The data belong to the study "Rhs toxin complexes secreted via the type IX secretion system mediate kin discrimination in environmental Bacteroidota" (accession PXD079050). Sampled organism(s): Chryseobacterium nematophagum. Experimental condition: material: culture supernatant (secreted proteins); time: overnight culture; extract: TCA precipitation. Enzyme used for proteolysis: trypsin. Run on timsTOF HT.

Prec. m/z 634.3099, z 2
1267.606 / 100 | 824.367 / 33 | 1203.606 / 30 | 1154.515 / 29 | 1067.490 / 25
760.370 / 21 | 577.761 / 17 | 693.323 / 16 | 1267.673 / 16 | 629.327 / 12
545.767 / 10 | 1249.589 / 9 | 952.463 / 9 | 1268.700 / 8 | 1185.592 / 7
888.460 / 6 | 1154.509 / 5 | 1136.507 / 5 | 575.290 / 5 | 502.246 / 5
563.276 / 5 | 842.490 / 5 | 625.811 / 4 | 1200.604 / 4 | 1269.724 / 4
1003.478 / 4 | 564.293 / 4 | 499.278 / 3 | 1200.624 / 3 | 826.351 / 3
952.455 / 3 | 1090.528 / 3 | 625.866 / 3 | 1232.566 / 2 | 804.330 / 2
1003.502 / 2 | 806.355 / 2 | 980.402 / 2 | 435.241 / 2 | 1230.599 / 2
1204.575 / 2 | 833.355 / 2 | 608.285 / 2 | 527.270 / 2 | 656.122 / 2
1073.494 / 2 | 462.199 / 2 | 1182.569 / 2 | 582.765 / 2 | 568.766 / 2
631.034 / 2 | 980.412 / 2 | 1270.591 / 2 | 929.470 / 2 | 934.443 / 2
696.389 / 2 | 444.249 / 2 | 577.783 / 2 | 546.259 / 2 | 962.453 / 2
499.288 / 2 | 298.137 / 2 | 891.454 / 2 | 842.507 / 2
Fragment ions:
* 435.241 = y3+
* 693.323 = y5+
* 824.367 = y6+
* 952.455 = y7+
* 1067.490 = y8+
* 1154.515 = y9+
* 577.761 = y9++
* 444.249 = b4+
* 575.290 = b5+
* 833.355 = b7+
* 980.402 = b8+
* 629.327 = y5-CH4SO+
* 760.370 = y6-CH4SO+
* 806.355 = y6-H2O+
* 888.460 = y7-CH4SO+
* 934.443 = y7-H2O+
* 1136.507 = y9-H2O+
* 545.767 = y9-CH4SO++
* 568.766 = y9-H2O++
* 298.137 = b3-H2O+
* 1267.606 = precursor+
* 462.199 = int. SDKM
Sequences that fit:
* ISDKMEEM(+15.99)LR | very high
Modifications: oxidation on M8
Calculated mass: 1266.5948 Da
Share of listed intensity explained: 63%
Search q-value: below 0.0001
Neutral mass: 1266.605 Da